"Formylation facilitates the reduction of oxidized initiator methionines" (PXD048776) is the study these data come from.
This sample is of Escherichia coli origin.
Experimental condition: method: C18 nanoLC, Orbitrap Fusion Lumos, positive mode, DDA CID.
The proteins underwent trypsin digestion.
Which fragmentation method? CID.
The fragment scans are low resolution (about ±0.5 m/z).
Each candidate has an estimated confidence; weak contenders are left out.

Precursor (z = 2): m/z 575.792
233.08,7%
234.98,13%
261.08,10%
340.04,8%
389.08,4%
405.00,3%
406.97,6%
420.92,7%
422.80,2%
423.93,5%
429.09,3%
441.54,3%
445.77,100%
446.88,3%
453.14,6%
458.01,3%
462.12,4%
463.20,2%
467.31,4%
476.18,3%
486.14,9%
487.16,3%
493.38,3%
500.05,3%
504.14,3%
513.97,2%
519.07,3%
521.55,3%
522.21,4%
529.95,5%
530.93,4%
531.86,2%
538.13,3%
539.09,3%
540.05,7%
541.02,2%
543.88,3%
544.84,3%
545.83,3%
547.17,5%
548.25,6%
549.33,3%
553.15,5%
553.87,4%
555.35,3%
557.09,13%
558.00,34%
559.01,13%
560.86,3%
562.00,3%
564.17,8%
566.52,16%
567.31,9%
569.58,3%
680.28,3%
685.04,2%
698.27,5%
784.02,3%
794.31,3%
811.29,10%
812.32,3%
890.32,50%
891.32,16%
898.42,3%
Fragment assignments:
  234.98 y2-H2O
  811.29 b7
  340.04 y3
  548.25 y5-H2O
  698.27 b6
  794.31 b7-NH3
  812.32 b7 isotope
  898.42 b8
Peptide: QTQINLLSSM(ox) - weak, 60%
Precursor neutral mass: 1149.569 Da